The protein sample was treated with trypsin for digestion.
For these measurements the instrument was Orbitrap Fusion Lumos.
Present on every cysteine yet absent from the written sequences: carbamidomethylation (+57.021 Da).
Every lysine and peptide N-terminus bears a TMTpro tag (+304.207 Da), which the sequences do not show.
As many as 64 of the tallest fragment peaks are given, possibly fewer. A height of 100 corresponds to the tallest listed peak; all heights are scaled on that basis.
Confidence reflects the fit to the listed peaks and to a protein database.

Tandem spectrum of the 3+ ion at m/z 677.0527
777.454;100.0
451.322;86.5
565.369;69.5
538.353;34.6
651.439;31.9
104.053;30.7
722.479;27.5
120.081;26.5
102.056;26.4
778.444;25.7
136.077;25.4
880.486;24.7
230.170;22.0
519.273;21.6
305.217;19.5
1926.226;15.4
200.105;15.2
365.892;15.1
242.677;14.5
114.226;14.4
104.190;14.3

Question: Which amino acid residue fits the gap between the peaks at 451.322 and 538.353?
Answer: The two peaks differ by 87.031; this matches serine (S), residue mass 87.032.

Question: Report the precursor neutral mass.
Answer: Multiplying (m/z − 1.00728) by 3 gives a neutral mass of 2028.136 Da.

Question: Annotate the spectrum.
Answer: 102.056 = immonium E, 104.053 = immonium M, 120.081 = immonium F, 200.105 = internal AQ, 305.217 = tag ion, 451.322 = y1, 538.353 = y2, 565.369 = b2, 651.439 = y3, 722.479 = y4, 777.454 = b4

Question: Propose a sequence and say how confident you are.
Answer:
1. FLPDMEAAQALSK (99%)

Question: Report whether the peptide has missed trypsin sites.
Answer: None were missed.

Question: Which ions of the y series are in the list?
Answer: y1, y2, y3 and y4.

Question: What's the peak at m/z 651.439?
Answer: Ion y3 is the peak at m/z 651.439: the last 3 residues (LSK), charge 1+.